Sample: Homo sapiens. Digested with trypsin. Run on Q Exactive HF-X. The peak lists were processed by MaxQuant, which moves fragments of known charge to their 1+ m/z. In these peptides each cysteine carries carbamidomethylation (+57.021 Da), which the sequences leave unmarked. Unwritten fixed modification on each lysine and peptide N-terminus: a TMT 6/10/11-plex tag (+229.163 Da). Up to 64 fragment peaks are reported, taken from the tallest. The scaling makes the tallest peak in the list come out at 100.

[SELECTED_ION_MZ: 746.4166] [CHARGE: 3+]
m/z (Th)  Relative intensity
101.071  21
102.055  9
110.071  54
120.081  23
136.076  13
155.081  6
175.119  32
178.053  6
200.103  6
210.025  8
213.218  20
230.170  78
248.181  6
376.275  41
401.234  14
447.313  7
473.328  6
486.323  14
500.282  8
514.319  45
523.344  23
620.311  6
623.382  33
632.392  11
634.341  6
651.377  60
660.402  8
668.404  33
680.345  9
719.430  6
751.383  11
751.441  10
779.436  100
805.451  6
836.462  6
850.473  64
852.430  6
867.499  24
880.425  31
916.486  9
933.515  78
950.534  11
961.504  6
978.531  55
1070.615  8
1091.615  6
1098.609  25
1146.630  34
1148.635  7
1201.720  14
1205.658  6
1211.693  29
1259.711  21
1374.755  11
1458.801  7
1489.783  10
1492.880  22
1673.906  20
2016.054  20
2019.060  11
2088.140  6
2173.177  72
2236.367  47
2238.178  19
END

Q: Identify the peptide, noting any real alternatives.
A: GNLHQAQLGGVPGTYQLVR
Match probability: 0.99
Next best: none

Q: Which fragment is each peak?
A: 101.071 (immonium Q) | 110.071 (immonium H) | 136.076 (immonium Y) | 155.081 (int PG) | 175.119 (y1) | 200.103 (int QA) | 230.170 (tag ion) | 401.234 (b2) | 486.323 (a3) | 514.319 (b3) | 623.382 (a4) | 651.377 (b4) | 751.441 (a5) | 779.436 (b5) | 836.462 (y7) | 850.473 (b6) | 916.486 (y8-NH3) | 933.515 (y8) | 950.534 (a7) | 961.504 (b7-NH3) | 978.531 (b7) | 1091.615 (b8) | 1146.630 (y11) | 1148.635 (b9) | 1205.658 (b10) | 1259.711 (y12) | 1458.801 (b13)

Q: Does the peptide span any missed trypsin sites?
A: No site was missed.

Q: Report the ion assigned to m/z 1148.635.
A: Ion: b9. m/z: 1148.635. Corresponds to the first 9 residues (GNLHQAQLG), charge 1+.